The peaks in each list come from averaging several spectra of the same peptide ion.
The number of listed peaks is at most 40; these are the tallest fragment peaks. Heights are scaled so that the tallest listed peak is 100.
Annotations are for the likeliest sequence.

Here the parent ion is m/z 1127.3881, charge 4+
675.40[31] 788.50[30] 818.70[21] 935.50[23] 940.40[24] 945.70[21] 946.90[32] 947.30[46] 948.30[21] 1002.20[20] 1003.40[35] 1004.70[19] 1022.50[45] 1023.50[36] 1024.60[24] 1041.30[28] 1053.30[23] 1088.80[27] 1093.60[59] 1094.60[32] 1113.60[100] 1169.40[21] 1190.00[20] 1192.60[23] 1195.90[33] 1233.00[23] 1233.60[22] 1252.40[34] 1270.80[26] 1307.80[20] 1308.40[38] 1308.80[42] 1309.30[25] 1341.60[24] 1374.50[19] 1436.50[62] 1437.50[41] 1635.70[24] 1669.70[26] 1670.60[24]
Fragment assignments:
mz,ion
675.40,y5
788.50,y6
935.50,y7
1022.50,y8
1093.60,y9
1192.60,y10
1635.70,y14
818.70,y14++
947.30,y16++
1003.40,y17++
1053.30,y18++
1088.80,y19++
1195.90,y21++
1252.40,y22++
1308.80,y23++
1669.70,y30++
1113.60,y30+++
1190.00,y32+++
1233.00,y33+++
940.40,b9
1307.80,b25++
1436.50,b27++
1374.50,y24++ or y37+++
1023.50,y8 M+1
1094.60,y9 M+1
Best candidate: MLAAVVLLETKPGLPILMILVDAVLKEPSMQVASFIYSHLR (99%)
Mods: none
Bonds covered: 17 of 40
Protein match: Vitellogenin-1 (VTG1, P87498)
Residues: 552-592
Protein's organism: Gallus gallus

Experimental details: Origin (species): Gallus gallus. Fragmentation method: CID. Low-resolution MS/MS; allow 0.5 m/z on fragment masses.